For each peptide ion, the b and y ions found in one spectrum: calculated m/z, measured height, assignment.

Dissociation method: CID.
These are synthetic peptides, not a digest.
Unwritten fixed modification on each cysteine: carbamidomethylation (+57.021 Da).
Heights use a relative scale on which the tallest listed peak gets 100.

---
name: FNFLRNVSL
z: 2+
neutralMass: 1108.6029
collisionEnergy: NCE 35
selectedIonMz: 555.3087
peakList:
  - [219.13, 38, "y2"]
  - [262.12, 35, "b2"]
  - [318.20, 1, "y3"]
  - [351.22, 1, "y6 2+"]
  - [396.71, 4, "b6 2+"]
  - [409.19, 19, "b3"]
  - [424.75, 11, "y7 2+"]
  - [432.25, 18, "y4"]
  - [446.25, 17, "b7 2+"]
  - [481.77, 52, "y8 2+"]
  - [489.76, 100, "b8 2+"]
  - [522.27, 8, "b4"]
  - [588.35, 22, "y5"]
  - [678.37, 8, "b5"]
  - [701.43, 43, "y6"]
  - [792.42, 6, "b6"]
  - [848.50, 54, "y7"]
  - [891.48, 86, "b7"]
  - [962.54, 5, "y8"]
  - [978.52, 14, "b8"]

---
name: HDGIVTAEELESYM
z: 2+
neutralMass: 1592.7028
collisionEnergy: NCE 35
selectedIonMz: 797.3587
peakList:
  - [253.09, 1, "b2"]
  - [310.11, 1, "b3"]
  - [313.12, 14, "y2"]
  - [400.15, 15, "y3"]
  - [412.20, 1, "b8 2+"]
  - [423.20, 7, "b4"]
  - [522.27, 23, "b5"]
  - [529.20, 14, "y4"]
  - [533.26, 3, "b10 2+"]
  - [597.79, 11, "b11 2+"]
  - [623.31, 11, "b6"]
  - [641.30, 14, "b12 2+"]
  - [642.28, 21, "y5"]
  - [694.35, 16, "b7"]
  - [722.83, 100, "b13 2+"]
  - [771.32, 20, "y6"]
  - [823.39, 24, "b8"]
  - [900.37, 13, "y7"]
  - [952.44, 23, "b9"]
  - [971.40, 8, "y8"]
  - [1065.52, 36, "b10"]
  - [1072.45, 19, "y9"]
  - [1171.52, 6, "y10"]
  - [1194.56, 60, "b11"]
  - [1281.60, 38, "b12"]
  - [1284.60, 1, "y11"]
  - [1341.62, 1, "y12"]
  - [1444.66, 5, "b13"]
  - [1456.65, 1, "y13"]

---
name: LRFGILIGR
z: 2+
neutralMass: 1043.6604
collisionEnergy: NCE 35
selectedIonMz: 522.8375
peakList:
  - [175.12, 34, "y1"]
  - [232.14, 8, "y2"]
  - [270.19, 23, "b2"]
  - [286.20, 1, "y5 2+"]
  - [294.19, 1, "b5 2+"]
  - [345.22, 10, "y3"]
  - [350.73, 2, "b6 2+"]
  - [388.24, 3, "y7 2+"]
  - [407.27, 1, "b7 2+"]
  - [417.26, 4, "b3"]
  - [458.31, 35, "y4"]
  - [466.30, 28, "y8 2+"]
  - [474.28, 4, "b4"]
  - [571.39, 10, "y5"]
  - [587.37, 11, "b5"]
  - [628.41, 33, "y6"]
  - [700.45, 30, "b6"]
  - [775.48, 100, "y7"]
  - [813.53, 26, "b7"]
  - [870.56, 30, "b8"]
  - [931.58, 1, "y8"]

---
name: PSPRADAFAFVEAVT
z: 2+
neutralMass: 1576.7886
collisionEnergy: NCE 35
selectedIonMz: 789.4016
peakList:
  - [282.14, 1, "b3"]
  - [290.17, 1, "y3"]
  - [348.18, 1, "b7 2+"]
  - [419.21, 1, "y4"]
  - [421.71, 1, "b8 2+"]
  - [438.25, 1, "b4"]
  - [457.23, 1, "b9 2+"]
  - [509.28, 1, "b5"]
  - [518.28, 2, "y5"]
  - [530.76, 8, "b10 2+"]
  - [580.30, 12, "b11 2+"]
  - [624.31, 5, "b6"]
  - [644.82, 36, "b12 2+"]
  - [648.83, 1, "y12 2+"]
  - [665.35, 4, "y6"]
  - [680.34, 100, "b13 2+"]
  - [695.35, 5, "b7"]
  - [697.36, 3, "y13 2+"]
  - [729.87, 62, "b14 2+"]
  - [736.39, 2, "y7"]
  - [842.42, 6, "b8"]
  - [883.46, 1, "y8"]
  - [913.45, 10, "b9"]
  - [954.49, 1, "y9"]
  - [1060.52, 11, "b10"]
  - [1069.52, 1, "y10"]
  - [1140.56, 1, "y11"]
  - [1159.59, 10, "b11"]
  - [1288.63, 3, "b12"]
  - [1359.67, 4, "b13"]
  - [1393.71, 1, "y13"]
  - [1458.74, 1, "b14"]

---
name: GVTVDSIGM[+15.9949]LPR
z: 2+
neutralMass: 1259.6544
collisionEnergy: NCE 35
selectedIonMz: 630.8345
peakList:
  - [258.14, 6, "b3"]
  - [272.17, 40, "y2"]
  - [351.70, 1, "y6 2+"]
  - [357.21, 5, "b4"]
  - [385.26, 23, "y3"]
  - [395.22, 1, "y7 2+"]
  - [452.73, 1, "y8 2+"]
  - [472.24, 9, "b5"]
  - [502.27, 5, "y9 2+"]
  - [532.29, 18, "y4"]
  - [552.79, 30, "y10 2+"]
  - [559.27, 6, "b6"]
  - [589.31, 100, "y5"]
  - [602.32, 1, "y11 2+"]
  - [672.36, 21, "b7"]
  - [702.40, 17, "y6"]
  - [729.38, 5, "b8"]
  - [789.43, 26, "y7"]
  - [876.41, 11, "b9"]
  - [904.46, 46, "y8"]
  - [989.50, 28, "b10"]
  - [1003.52, 8, "y9"]
  - [1086.55, 2, "b11"]
  - [1104.57, 3, "y10"]

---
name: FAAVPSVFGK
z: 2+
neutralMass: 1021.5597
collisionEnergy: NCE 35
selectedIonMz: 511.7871
peakList:
  - [147.11, 1, "y1"]
  - [204.13, 1, "y2"]
  - [219.11, 16, "b2"]
  - [290.15, 15, "b3"]
  - [317.68, 3, "y6 2+"]
  - [351.20, 2, "y3"]
  - [367.22, 1, "y7 2+"]
  - [389.22, 43, "b4"]
  - [402.73, 1, "y8 2+"]
  - [438.25, 1, "y9 2+"]
  - [450.27, 1, "y4"]
  - [486.27, 1, "b5"]
  - [537.30, 1, "y5"]
  - [573.30, 1, "b6"]
  - [634.36, 100, "y6"]
  - [672.37, 1, "b7"]
  - [733.42, 11, "y7"]
  - [804.46, 46, "y8"]
  - [819.44, 1, "b8"]
  - [875.50, 2, "y9"]
  - [876.46, 1, "b9"]

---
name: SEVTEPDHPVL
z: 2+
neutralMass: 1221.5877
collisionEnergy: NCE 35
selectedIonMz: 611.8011
peakList:
  - [217.08, 15, "b2"]
  - [231.17, 1, "y2"]
  - [316.15, 13, "b3"]
  - [328.22, 3, "y3"]
  - [339.18, 1, "y6 2+"]
  - [403.71, 1, "y7 2+"]
  - [417.20, 10, "b4"]
  - [448.19, 1, "b8 2+"]
  - [454.23, 1, "y8 2+"]
  - [465.28, 3, "y4"]
  - [496.72, 1, "b9 2+"]
  - [503.76, 19, "y9 2+"]
  - [546.24, 53, "b5"]
  - [546.25, 53, "b10 2+"]
  - [568.29, 1, "y10 2+"]
  - [580.31, 2, "y5"]
  - [643.29, 1, "b6"]
  - [677.36, 100, "y6"]
  - [758.32, 1, "b7"]
  - [806.40, 23, "y7"]
  - [895.38, 4, "b8"]
  - [907.45, 44, "y8"]
  - [992.43, 1, "b9"]
  - [1006.52, 21, "y9"]
  - [1091.50, 2, "b10"]

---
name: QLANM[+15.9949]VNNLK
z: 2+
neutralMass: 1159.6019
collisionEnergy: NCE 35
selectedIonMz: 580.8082
peakList:
  - [242.15, 23, "b2"]
  - [260.20, 25, "y2"]
  - [294.18, 3, "y5 2+"]
  - [313.19, 13, "b3"]
  - [374.24, 37, "y3"]
  - [424.72, 43, "y7 2+"]
  - [427.23, 4, "b4"]
  - [460.24, 38, "y8 2+"]
  - [488.28, 100, "y4"]
  - [587.35, 50, "y5"]
  - [673.33, 5, "b6"]
  - [734.39, 40, "y6"]
  - [787.38, 6, "b7"]
  - [848.43, 36, "y7"]
  - [901.42, 7, "b8"]
  - [919.47, 46, "y8"]
  - [1014.50, 11, "b9"]
  - [1032.55, 2, "y9"]